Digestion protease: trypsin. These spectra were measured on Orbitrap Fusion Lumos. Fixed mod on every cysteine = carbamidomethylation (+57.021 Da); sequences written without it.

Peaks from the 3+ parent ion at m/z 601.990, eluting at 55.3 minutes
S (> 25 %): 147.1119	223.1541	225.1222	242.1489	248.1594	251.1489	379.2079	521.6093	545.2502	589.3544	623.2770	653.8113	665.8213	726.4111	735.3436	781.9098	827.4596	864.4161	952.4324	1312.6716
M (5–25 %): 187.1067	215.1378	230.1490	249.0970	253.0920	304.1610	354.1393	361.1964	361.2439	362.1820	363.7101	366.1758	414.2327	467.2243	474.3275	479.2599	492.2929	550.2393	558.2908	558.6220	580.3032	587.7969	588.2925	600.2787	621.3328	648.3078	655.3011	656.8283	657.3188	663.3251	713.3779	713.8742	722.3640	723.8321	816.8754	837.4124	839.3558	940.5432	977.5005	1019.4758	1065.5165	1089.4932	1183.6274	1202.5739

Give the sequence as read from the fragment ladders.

The 3+ precursor ion, m/z 601.990, has neutral mass 1802.948 Da.

y series, reading in from the C-terminus, initial value water plus a proton (19.018):
y1 147.1119: +128.0941 = K
y2 248.1594: +101.0475 = T
y3 361.2439: +113.0845 = L/I
y4 474.3275: +113.0836 = L/I
y5 589.3544: +115.0269 = D
y6 726.4111: +137.0567 = H
y7 827.4596: +101.0485 = T
y8 940.5432: +113.0836 = L/I
y10 1183.6274: +243.0842 = a mass that would fit D + Q, or E + N, or G + W
y11 1312.6716: +129.0442 = E
Last y ion to MH+: 491.28 = a gap of unknown composition

b series, N-terminal residue first, counted from a proton (1.007):
b2 242.1489: +241.1416 = a mass that would fit L/I + Q
b3 379.2079: +137.0590 = H
b4 492.2929: +113.0850 = L/I
b5 621.3328: +129.0399 = E
b7 864.4161: +243.0833 = a mass that would fit D + Q, or E + N, or G + W
b8 977.5005: +113.0844 = L/I

These singly charged ions give only part of the sequence: [241.1416 Da]HLE[243.0833 Da]LTHDLLTK. I and L are not distinguished.

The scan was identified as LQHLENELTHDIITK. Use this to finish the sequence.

Gap 241.1416 -> LQ (241.143)
Gap 243.0833 -> NE (243.086)
Its calculated mass is 1802.953 Da, and the precursor gives 1802.948.

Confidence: 99%
Peak annotations: 147.1119 y1 | 215.1378 LT internal | 223.1541 HL-CO internal | 225.1222 b2-NH3 | 230.1490 y2-H2O | 242.1489 b2 | 248.1594 y2 | 251.1489 HL internal | 253.0920 HD internal | 354.1393 THD internal | 361.1964 b3-H2O | 361.2439 y3 | 362.1820 b3-NH3 | 363.7101 y6 2+ | 366.1758 HDI internal | 379.2079 b3 | 414.2327 y7 2+ | 467.2243 LTHD internal | 474.3275 y4 | 479.2599 HDII internal | 492.2929 b4 | 521.6093 y13 3+ | 589.3544 y5 | 621.3328 b5 | 665.8213 b11 2+ | 713.3779 y12 2+ | 713.8742 y12 2+ 13C | 722.3640 b12 2+ | 726.4111 y6 | 781.9098 y13 2+ | 827.4596 y7 | 864.4161 b7 | 940.5432 y8 | 977.5005 b8 | 1183.6274 y10 | 1312.6716 y11